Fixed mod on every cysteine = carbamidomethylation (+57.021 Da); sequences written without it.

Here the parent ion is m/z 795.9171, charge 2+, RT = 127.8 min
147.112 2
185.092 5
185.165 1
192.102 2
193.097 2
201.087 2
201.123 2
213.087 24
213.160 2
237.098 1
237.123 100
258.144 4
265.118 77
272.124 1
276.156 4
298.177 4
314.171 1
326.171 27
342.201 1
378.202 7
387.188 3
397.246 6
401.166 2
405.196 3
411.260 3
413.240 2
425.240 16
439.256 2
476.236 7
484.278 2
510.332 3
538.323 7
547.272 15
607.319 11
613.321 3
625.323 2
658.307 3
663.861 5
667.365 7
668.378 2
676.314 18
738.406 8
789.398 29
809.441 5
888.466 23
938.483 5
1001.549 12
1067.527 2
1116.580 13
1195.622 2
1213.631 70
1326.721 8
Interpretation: TYLPDIVIEAAEEK
How sure: 99%
Theoretical neutral mass: 1589.8189 Da | Precursor error: +0.5 ppm | Explained intensity: 91% | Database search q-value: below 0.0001 | Measured neutral mass: 1589.820 Da | Residues whose order the peaks leave open: T1-Y2
Annotated peaks:
147.112 2 y1
185.092 5 internal PD-CO
185.165 1 internal IV-CO
192.102 2 unassigned
193.097 2 unassigned
201.087 2 internal EA
201.123 2 unassigned
213.087 24 internal PD
213.160 2 internal IV
237.098 1 unassigned
237.123 100 a2
258.144 4 y2-H2O
265.118 77 b2
272.124 1 internal EAA
276.156 4 y2
298.177 4 unassigned
314.171 1 internal IEA
326.171 27 internal LPD
342.201 1 internal VIE
378.202 7 b3
387.188 3 y3-H2O
397.246 6 unassigned
401.166 2 internal EAAE
405.196 3 y3
411.260 3 unassigned
413.240 2 internal VIEA
425.240 16 internal PDIV
439.256 2 internal LPDI
476.236 7 y4
484.278 2 unassigned
510.332 3 unassigned
538.323 7 internal PDIVI
547.272 15 y5
607.319 11 y11^2+
613.321 3 unassigned
625.323 2 unassigned
658.307 3 y6-H2O
663.861 5 y12^2+
667.365 7 internal PDIVIE
668.378 2 unassigned
676.314 18 y6
738.406 8 unassigned
789.398 29 y7
809.441 5 unassigned
888.466 23 y8
938.483 5 unassigned
1001.549 12 y9
1067.527 2 unassigned
1116.580 13 y10
1195.622 2 y11-H2O
1213.631 70 y11
1326.721 8 y12

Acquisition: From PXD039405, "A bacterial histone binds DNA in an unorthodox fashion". Sample details: organism: Bdellovibrio bacteriovorus; material: cells; extract: whole cell extract; method: Q Exactive, HCD, 120 min gradient. The proteins underwent trypsin digestion. The method of fragmentation was HCD.